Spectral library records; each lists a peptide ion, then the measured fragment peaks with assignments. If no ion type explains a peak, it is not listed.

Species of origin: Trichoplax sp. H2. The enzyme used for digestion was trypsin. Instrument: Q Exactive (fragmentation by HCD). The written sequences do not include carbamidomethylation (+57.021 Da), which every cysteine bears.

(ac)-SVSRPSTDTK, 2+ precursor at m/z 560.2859
248.160:100 y2
872.408:66 b8
129.102:49 y1-H2O
147.112:40 y1
84.081:39 immonium K-NH3
130.086:21 y1-NH3
230.148:21 y2-H2O
211.108:11 b2-H2O
648.319:5 y6
101.108:3 immonium K
472.251:3 b4
363.187:3 y3
Match probability: 99%